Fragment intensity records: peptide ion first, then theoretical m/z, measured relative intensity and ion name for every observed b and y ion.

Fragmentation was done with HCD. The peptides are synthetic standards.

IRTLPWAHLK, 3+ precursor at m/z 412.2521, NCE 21
147.113,0.09 [y1] 199.132,0.02 [y3^2] 234.650,0.06 [y4^2]
242.666,0.05 [b4^2] 260.197,0.08 [y2] 270.192,0.01 [b2]
291.192,0.24 [b5^2] 371.240,0.15 [b3] 376.216,0.74 [y6^2]
384.232,0.11 [b6^2] 397.256,0.18 [y3] 419.750,0.02 [b7^2]
468.293,0.64 [y4] 484.324,1.00 [b4] 488.280,0.11 [b8^2]
544.822,0.06 [b9^2] 581.377,0.04 [b5] 654.372,0.40 [y5]
751.425,0.28 [y6] 767.456,0.07 [b6] 838.493,0.04 [b7]

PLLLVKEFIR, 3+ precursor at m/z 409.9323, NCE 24
175.119,0.11 [y1] 211.144,0.27 [b2] 288.203,0.07 [y2]
324.228,0.24 [b3] 346.708,0.16 [y5^2] 396.242,0.13 [y6^2]
397.263,0.08 [b7^2] 435.271,0.30 [y3] 437.312,0.29 [b4]
452.784,0.26 [y7^2] 509.326,1.00 [y8^2] 536.381,0.10 [b5]
564.314,0.64 [y4] 565.868,0.73 [y9^2] 664.476,0.02 [b6]
692.409,0.32 [y5] 791.477,0.20 [y6] 904.561,0.07 [y7]

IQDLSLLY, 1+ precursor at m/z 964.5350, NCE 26
242.150,0.20 [b2] 295.165,0.07 [y2] 357.177,0.82 [b3]
408.249,0.02 [y3] 470.261,0.38 [b4] 495.281,0.04 [y4]
557.293,0.52 [b5] 608.365,0.03 [y5] 670.377,1.00 [b6]
723.392,0.02 [y6] 783.461,0.39 [b7] 851.451,0.01 [y7]

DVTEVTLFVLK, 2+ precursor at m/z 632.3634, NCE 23
147.113,0.11 [y1] 215.103,0.71 [b2] 260.197,0.16 [y2]
316.150,0.31 [b3] 359.265,0.11 [y3] 445.193,0.31 [b4]
506.334,0.23 [y4] 525.316,0.80 [y9^2] 544.261,0.17 [b5]
619.418,0.18 [y5] 645.309,0.06 [b6] 720.465,0.84 [y6]
758.393,0.02 [b7] 819.534,0.84 [y7] 905.461,0.04 [b8]
948.576,0.47 [y8] 1004.530,0.04 [b9] 1049.624,1.00 [y9]

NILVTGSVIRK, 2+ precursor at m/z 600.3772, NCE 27
147.113,0.02 [y1] 228.134,0.82 [b2] 303.214,0.03 [y2]
341.218,0.76 [b3] 380.737,0.04 [y7^2] 416.298,0.04 [y3]
430.272,0.05 [y8^2] 440.287,0.18 [b4] 486.814,0.58 [y9^2]
515.366,0.04 [y4] 527.324,0.01 [b10^2] 541.334,0.07 [b5]
543.356,0.09 [y10^2] 598.356,0.01 [b6] 602.398,0.08 [y5]
659.420,0.38 [y6] 760.468,1.00 [y7] 859.536,0.91 [y8]
972.620,0.87 [y9] 1053.641,0.02 [b10]

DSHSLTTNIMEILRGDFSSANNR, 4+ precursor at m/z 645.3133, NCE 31
175.119,0.06 [y1] 281.141,0.01 [y5^2] 324.657,0.01 [y6^2]
340.125,0.03 [b3] 403.205,0.07 [y3] 427.157,0.04 [b4]
428.693,0.07 [b8^2] 474.242,0.08 [y4] 485.235,0.09 [b9^2]
537.263,0.01 [y14^3] 540.241,0.06 [b5] 550.756,0.01 [b10^2]
561.274,0.13 [y5] 562.266,0.08 [y10^2] 615.277,0.01 [b11^2]
618.808,0.20 [y11^2] 641.289,0.11 [b6] 648.306,0.07 [y6]
675.350,0.39 [y12^2] 739.871,1.00 [y13^2] 742.337,0.04 [b7]
795.374,0.05 [y7] 805.391,0.99 [y14^2] 856.380,0.31 [b8]
861.933,0.09 [y15^2] 892.436,0.03 [b16^2] 918.955,0.03 [y16^2]
965.970,0.01 [b17^2] 967.423,0.02 [y9] 969.464,0.15 [b9]
1100.504,0.01 [b10]

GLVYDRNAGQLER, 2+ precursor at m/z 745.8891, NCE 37
171.113,0.33 [b2] 175.119,1.00 [y1] 270.181,0.17 [b3]
304.162,0.07 [y2] 472.257,0.70 [y8^2] 529.771,0.04 [y9^2]
602.326,0.14 [y5] 660.836,0.07 [y11^2] 673.363,0.19 [y6]
704.373,0.14 [b6] 787.406,0.26 [y7] 946.474,0.09 [b9]
1074.533,0.23 [b10] 1316.659,0.14 [b12]

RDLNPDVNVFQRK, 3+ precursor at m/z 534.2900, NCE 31
147.113,0.04 [y1] 250.135,0.02 [b4^2] 272.135,0.04 [b2]
289.674,0.09 [y4^2] 298.661,0.05 [b5^2] 303.214,0.04 [y2]
339.208,0.09 [y5^2] 356.175,0.21 [b6^2] 385.219,0.09 [b3]
396.230,0.18 [y6^2] 405.709,0.07 [b7^2] 431.272,0.16 [y3]
445.764,0.28 [y7^2] 462.730,0.05 [b8^2] 499.262,1.00 [b4]
512.265,0.07 [b9^2] 551.804,0.11 [y9^2] 578.341,0.72 [y4]
677.409,0.26 [y5] 711.342,0.93 [b6] 727.879,0.04 [b12^2]
791.452,0.46 [y6] 810.410,0.19 [b7] 890.521,0.11 [y7]
924.453,0.23 [b8] 1005.548,0.02 [y8] 1023.522,0.04 [b9]

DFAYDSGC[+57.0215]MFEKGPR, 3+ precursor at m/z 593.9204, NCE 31
175.119,0.03 [y1] 263.103,0.75 [b2] 272.172,0.05 [y2]
329.193,0.24 [y3] 334.140,0.24 [b3] 432.723,0.01 [y7^2]
457.288,0.18 [y4] 512.739,0.08 [y8^2] 541.250,0.25 [y9^2]
584.766,0.79 [y10^2] 586.331,0.14 [y5] 642.279,0.91 [y11^2]
723.811,0.96 [y12^2] 733.399,0.22 [y6] 759.329,1.00 [y13^2]
864.440,0.22 [y7] 1024.470,0.08 [y8] 1081.492,0.12 [y9]
1168.524,0.13 [y10] 1283.551,0.10 [y11]

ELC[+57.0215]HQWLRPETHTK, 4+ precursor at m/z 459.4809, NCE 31
147.113,0.24 [y1] 193.113,0.06 [y3^2] 243.134,0.02 [b2]
243.637,0.16 [y4^2] 248.160,0.31 [y2] 327.854,0.02 [y8^3]
356.685,0.04 [y6^2] 385.219,0.08 [y3] 434.735,0.13 [y7^2]
478.253,0.55 [y11^3] 486.267,0.06 [y4] 491.277,0.43 [y8^2]
529.921,0.02 [b12^3] 531.597,1.00 [y12^3] 563.604,0.10 [b13^3]
569.291,0.08 [y13^3] 584.317,0.31 [y9^2] 610.803,0.01 [b9^2]
615.310,0.01 [y5] 648.346,0.34 [y10^2] 712.362,0.14 [y6]
716.876,0.12 [y11^2] 725.848,0.01 [b11^2] 794.378,0.01 [b12^2]
796.891,0.02 [y12^2]

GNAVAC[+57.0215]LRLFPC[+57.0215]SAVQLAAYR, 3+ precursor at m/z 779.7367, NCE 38
172.072,1.00 [b2] 175.119,0.34 [y1] 243.109,0.84 [b3]
338.182,0.09 [y2] 342.177,0.04 [b4] 409.219,0.12 [y3]
480.257,0.29 [y4] 593.341,0.27 [y5] 600.321,0.05 [b11^2]
618.314,0.02 [y11^2] 721.399,0.35 [y6] 820.468,0.21 [y7]
826.440,0.04 [y14^2] 842.430,0.13 [b8] 882.983,0.07 [y15^2]
891.505,0.12 [y8] 955.514,0.09 [b9] 962.998,0.16 [y16^2]
978.537,0.25 [y9] 998.516,0.61 [y17^2] 1048.051,0.14 [y18^2]
1083.569,0.07 [y19^2] 1102.583,0.15 [b10] 1138.567,0.15 [y10]
1140.591,0.03 [y20^2] 1235.620,0.50 [y11] 1382.688,0.09 [y12]
1495.773,0.06 [y13]